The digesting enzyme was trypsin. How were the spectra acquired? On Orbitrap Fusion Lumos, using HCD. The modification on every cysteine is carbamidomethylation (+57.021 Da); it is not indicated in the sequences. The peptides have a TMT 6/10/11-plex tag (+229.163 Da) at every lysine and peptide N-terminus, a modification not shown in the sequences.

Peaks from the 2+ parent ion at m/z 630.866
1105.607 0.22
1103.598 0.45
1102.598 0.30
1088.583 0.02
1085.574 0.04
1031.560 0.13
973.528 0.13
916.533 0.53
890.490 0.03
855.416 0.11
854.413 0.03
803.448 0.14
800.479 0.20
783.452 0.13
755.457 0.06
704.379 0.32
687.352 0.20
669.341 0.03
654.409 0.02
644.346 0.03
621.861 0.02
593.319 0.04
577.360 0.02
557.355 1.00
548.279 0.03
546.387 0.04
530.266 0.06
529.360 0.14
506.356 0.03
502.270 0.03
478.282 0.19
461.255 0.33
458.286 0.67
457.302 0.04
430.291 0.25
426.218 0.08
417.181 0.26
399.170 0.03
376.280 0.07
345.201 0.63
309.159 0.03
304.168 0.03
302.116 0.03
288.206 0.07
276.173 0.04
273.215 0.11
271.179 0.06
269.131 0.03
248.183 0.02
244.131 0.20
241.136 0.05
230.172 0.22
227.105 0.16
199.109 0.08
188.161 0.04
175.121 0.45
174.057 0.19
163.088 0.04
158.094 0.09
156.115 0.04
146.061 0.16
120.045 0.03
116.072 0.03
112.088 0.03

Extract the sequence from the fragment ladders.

The precursor at m/z 630.866 with charge 2+ has a neutral mass of 1259.717 Da.

The y series goes from the C-terminus, and its starting value is water plus a proton (19.018):
y1 175.121: +156.103 = R
y2 288.206: +113.085 = L/I
y3 478.282: +190.076 = W(+3.99)
y5 704.379: +226.097 = a mass that would fit E + P
y6 803.448: +99.069 = V
y7 916.533: +113.085 = L/I
Difference between MH+ and the last y ion: 344.19 = D with the terminal +229.16

Series: b; read from: N-terminus; start: a proton (1.007):
b1 345.201: +344.194 = D with the terminal +229.16
b2 458.286: +113.085 = L/I
b3 557.355: +99.069 = V
b4 654.409: +97.054 = P
b5 783.452: +129.043 = E
b6 973.528: +190.076 = W(+3.99)
From the last b ion to the whole peptide (MH+ - H2O): 269.19 = a mass that would fit L/I + R

Calculated mass 1259.708 Da; matched peptide DIVPEW(kyn)LR. Telling L from I takes more than these masses.

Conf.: highly likely, 90%
Peak labels: 112.088 (immonium R-NH3), 158.094 (y1-NH3), 175.121 (y1), 199.109 (int. PE-CO), 227.105 (int. PE), 230.172 (whole tag), 271.179 (y2-NH3), 288.206 (y2), 304.168 (y4++), 345.201 (b1), 399.170 (int. PEW(kyn)-H2O), 417.181 (int. PEW(kyn)), 430.291 (a2), 458.286 (b2), 461.255 (y3-NH3), 478.282 (y3), 529.360 (a3), 530.266 (int. PEW(kyn)L), 557.355 (b3), 621.861 (parent-H2O++), 654.409 (b4), 687.352 (y5-NH3), 704.379 (y5), 755.457 (a5), 783.452 (b5), 803.448 (y6), 916.533 (y7), 973.528 (b6)